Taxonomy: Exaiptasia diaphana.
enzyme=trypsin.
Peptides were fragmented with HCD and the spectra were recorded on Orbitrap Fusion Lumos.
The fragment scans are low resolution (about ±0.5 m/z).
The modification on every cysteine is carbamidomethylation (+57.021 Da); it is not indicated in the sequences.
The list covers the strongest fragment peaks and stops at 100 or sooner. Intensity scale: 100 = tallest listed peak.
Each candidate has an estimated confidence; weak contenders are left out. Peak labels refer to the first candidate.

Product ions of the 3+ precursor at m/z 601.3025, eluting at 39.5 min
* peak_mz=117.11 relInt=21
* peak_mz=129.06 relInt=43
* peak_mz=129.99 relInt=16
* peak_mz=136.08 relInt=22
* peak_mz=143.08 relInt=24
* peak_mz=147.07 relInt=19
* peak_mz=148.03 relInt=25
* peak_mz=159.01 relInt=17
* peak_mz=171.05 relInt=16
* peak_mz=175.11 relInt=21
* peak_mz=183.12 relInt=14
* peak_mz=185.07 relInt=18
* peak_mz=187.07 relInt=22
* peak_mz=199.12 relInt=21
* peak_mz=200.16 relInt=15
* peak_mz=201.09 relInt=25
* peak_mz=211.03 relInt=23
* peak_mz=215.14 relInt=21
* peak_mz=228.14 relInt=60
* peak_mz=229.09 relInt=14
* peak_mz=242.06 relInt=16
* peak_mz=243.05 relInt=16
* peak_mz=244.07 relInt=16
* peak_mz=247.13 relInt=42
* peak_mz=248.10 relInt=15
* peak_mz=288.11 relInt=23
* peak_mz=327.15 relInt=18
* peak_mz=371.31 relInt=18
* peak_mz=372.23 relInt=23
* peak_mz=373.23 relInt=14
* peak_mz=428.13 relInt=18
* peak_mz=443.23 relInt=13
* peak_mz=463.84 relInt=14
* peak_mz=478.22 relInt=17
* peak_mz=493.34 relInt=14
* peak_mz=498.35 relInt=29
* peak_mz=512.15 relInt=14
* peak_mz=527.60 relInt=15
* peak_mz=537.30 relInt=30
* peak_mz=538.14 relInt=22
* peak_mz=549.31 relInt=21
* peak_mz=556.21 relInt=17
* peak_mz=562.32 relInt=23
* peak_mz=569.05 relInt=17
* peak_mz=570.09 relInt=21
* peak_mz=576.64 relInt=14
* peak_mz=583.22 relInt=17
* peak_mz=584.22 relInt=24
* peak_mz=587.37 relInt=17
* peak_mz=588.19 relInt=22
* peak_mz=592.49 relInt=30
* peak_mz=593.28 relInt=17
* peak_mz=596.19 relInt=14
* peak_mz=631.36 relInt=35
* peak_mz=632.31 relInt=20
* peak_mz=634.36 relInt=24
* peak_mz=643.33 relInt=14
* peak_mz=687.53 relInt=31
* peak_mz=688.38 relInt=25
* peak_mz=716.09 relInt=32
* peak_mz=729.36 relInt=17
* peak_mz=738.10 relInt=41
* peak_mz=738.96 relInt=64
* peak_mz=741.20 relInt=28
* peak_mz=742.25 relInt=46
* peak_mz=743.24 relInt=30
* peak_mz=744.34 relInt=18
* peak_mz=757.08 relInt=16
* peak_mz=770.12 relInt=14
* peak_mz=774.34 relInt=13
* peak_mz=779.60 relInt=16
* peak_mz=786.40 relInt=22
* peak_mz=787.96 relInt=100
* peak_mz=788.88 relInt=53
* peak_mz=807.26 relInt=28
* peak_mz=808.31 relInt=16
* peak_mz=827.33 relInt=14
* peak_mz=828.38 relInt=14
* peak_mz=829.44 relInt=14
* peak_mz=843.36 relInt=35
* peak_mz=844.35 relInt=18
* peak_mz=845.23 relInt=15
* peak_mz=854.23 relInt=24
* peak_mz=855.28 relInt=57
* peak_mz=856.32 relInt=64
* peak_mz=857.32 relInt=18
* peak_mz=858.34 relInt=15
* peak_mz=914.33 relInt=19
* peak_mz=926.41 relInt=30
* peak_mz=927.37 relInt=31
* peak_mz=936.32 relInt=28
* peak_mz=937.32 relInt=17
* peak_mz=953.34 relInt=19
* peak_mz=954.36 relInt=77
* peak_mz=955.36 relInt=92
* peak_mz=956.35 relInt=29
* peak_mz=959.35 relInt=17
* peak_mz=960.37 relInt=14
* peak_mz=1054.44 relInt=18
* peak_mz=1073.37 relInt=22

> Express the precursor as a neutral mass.
Evaluating 3 × (m/z − 1.00728) gives 1800.886 Da.

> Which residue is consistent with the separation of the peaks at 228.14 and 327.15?
The step is 99.01; valine (V) has residue mass 99.07 and matches it.

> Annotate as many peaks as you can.
175.11 is y1 | 228.14 is b2 | 327.15 is b3 | 372.23 is y3-H2O | 428.13 is b4 | 498.35 is b9²⁺ | 537.30 is y9²⁺ | 631.36 is y11²⁺ | 687.53 is y12²⁺ | 729.36 is b7 | 738.10 is y13²⁺ | 787.96 is y14²⁺ | 807.26 is y7 | 808.31 is y7 M+1 | 936.32 is y8 | 937.32 is y8 M+1 | 1073.37 is y9

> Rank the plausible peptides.
VQVTLSTHECSGLSQR (prob. 99%)

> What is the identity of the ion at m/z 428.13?
The ion b4 gives the peak at m/z 428.13; it corresponds to the first 4 residues (VQVT), charge 1+.

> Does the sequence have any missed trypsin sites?
The peptide contains none.

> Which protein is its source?
4a-hydroxytetrahydrobiopterin dehydratase (A0A913XK97), residues 74 to 89.